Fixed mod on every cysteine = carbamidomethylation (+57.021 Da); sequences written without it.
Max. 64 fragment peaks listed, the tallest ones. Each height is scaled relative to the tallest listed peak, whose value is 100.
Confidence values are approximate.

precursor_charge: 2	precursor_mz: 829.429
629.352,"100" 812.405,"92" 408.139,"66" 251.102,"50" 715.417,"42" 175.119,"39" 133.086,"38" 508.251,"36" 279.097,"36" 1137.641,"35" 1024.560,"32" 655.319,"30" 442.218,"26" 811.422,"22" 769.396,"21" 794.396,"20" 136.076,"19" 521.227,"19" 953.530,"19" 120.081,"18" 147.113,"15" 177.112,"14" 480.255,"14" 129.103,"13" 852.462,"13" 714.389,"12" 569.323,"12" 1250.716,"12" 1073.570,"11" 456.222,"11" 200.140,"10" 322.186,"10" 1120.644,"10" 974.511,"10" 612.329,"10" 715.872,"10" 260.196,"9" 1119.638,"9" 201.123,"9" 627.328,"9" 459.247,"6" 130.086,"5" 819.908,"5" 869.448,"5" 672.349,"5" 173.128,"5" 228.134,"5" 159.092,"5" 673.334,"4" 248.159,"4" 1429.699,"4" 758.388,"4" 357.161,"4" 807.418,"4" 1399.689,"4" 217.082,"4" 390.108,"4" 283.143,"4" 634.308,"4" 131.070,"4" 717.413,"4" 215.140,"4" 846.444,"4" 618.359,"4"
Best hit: DYEILATHPTWALK (confidence 99%)
Monoisotopic mass: 1656.8512 Da
Share of listed intensity explained: 43%
Residues the ladder does not order: D1-Y2, T10-A12
Assigned peaks:
629.352,"100" [?] 812.405,"92" [?] 408.139,"66" [b3] 251.102,"50" [a2] 715.417,"42" [y6] 175.119,"39" [?] 133.086,"38" [?] 508.251,"36" [?] 279.097,"36" [b2] 1137.641,"35" [y10] 1024.560,"32" [y9] 655.319,"30" [b11-H2O^2] 442.218,"26" [?] 811.422,"22" [?] 769.396,"21" [?] 794.396,"20" [?] 136.076,"19" [immonium Y] 521.227,"19" [b4] 953.530,"19" [y8] 120.081,"18" [?] 147.113,"15" [y1] 177.112,"14" [?] 480.255,"14" [?] 129.103,"13" [y1-H2O] 852.462,"13" [y7] 714.389,"12" [?] 569.323,"12" [y10^2] 1250.716,"12" [y11] 1073.570,"11" [?] 456.222,"11" [internal-PTWA] 200.140,"10" [?] 322.186,"10" [?] 1120.644,"10" [y10-H2O+i] 974.511,"10" [?] 612.329,"10" [?] 715.872,"10" [?] 260.196,"9" [y2] 1119.638,"9" [y10-H2O] 201.123,"9" [?] 627.328,"9" [?] 459.247,"6" [?] 130.086,"5" [y1-NH3] 819.908,"5" [?] 869.448,"5" [?] 672.349,"5" [?] 173.128,"5" [?] 228.134,"5" [?] 159.092,"5" [immonium W] 673.334,"4" [?] 248.159,"4" [?] 1429.699,"4" [?] 758.388,"4" [?] 357.161,"4" [?] 807.418,"4" [?] 1399.689,"4" [?] 217.082,"4" [?] 390.108,"4" [?] 283.143,"4" [?] 634.308,"4" [b5] 131.070,"4" [?] 717.413,"4" [?] 215.140,"4" [?] 846.444,"4" [?] 618.359,"4" [y5]

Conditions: The sample is from Homo sapiens. Sample conditions: run type: fraction series; strain: Hep3B; material: cells; health: hepatocellular carcinoma; method: Q Exactive, data-dependent LC-MS/MS; fraction: fraction 9. Frag. method: HCD.